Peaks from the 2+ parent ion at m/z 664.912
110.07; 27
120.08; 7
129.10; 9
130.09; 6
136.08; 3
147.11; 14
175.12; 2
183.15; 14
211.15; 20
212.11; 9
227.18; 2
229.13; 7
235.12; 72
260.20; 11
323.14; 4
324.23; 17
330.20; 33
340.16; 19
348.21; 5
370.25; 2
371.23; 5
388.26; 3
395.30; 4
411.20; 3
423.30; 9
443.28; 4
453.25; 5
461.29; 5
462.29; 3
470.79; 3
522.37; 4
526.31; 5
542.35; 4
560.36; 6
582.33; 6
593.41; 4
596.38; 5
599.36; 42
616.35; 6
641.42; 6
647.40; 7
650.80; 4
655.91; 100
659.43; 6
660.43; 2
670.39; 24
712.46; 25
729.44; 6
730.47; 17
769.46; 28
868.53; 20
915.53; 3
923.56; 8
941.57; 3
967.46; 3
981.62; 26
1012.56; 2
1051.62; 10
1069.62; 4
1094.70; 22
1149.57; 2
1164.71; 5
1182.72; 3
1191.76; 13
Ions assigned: {"147.11": "y1 +K", "260.20": "y2 +L", "388.26": "y3 +Q", "599.36": "y5 +PN", "670.39": "y6 +A", "769.46": "y7 +V", "868.53": "y8 +V", "981.62": "y9 +L", "1094.70": "y10 +L", "1191.76": "y11 +P", "596.38": "y11(2+)", "235.12": "b2 +HP", "348.21": "b3 +L", "461.29": "b4 +L", "560.36": "b5 +V", "659.43": "b6 +V", "730.47": "b7 +A", "1069.62": "b10 +PNQ", "1182.72": "b11 +L", "129.10": "y1-18", "130.09": "y1-17", "370.25": "y3-18", "371.23": "y3-17", "582.33": "y5-17", "330.20": "b3-18", "443.28": "b4-18", "542.35": "b5-18", "641.42": "b6-18", "712.46": "b7-18", "923.56": "b9-18", "1051.62": "b10-18", "526.31": "b10-18(2+)", "1164.71": "b11-18", "655.91": "parent-18(2+)", "183.15": "internal PL-28", "211.15": "internal PL", "212.11": "internal PN", "227.18": "internal LL", "324.23": "internal PLL", "340.16": "internal PNQ", "411.20": "internal APNQ", "423.30": "internal PLLV", "453.25": "internal PNQL", "522.37": "internal PLLVV", "593.41": "internal PLLVVA", "110.07": "imm. H"}
Interpretation: HPLLVVAPNQLK
ID confidence: confident, 99%
Not ruled out: nothing close
PTMs: none; Elemental formula: C62H105N17O15; Intensity explained: 91%; Bond coverage: 10 of 11; Protein: Zinc phosphodiesterase ELAC protein 2 (ELAC2, Q9BQ52); Protein positions: 574-585; Residues the ladder does not order: P8-N9

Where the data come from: Source organism: Homo sapiens. These are HCD spectra.